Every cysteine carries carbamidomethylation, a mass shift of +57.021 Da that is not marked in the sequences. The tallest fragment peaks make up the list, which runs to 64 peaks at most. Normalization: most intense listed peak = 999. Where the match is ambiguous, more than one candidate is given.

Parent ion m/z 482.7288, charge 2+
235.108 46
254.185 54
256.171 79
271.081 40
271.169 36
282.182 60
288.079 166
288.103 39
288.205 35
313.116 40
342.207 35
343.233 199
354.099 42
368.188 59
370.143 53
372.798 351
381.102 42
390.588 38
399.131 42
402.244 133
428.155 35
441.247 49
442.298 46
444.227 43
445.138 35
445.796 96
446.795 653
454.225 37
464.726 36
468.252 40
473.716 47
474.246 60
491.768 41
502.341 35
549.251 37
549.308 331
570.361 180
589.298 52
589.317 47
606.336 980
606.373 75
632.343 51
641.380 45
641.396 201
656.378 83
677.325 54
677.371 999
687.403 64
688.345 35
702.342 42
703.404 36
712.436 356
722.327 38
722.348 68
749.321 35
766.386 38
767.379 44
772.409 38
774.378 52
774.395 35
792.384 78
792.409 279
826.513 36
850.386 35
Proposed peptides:
* DGN[+0.9840]AGFNIR: very high
PTMs: deamidation on N3 | Formula: C40H61N13O15 | Mass error: +2.1 ppm | Cleavages seen: 6 of 8 | Precursor neutral mass: 963.443 Da | Stretches of unproven order: D1-G2, I8-R9
What each peak is:
288.08 → b3
288.21 → y2
402.24 → y3
473.72 → precursor-H2O(2+)
549.31 → y4
589.32 → y5-NH3
606.34 → y5
677.37 → y6
792.41 → y7

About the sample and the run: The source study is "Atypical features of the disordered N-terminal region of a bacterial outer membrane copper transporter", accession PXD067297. Taxon: Caulobacter vibrioides NA1000. Sample conditions: strain: NA1000; medium: PYE. Protease: trypsin. The instrument used was timsTOF Pro.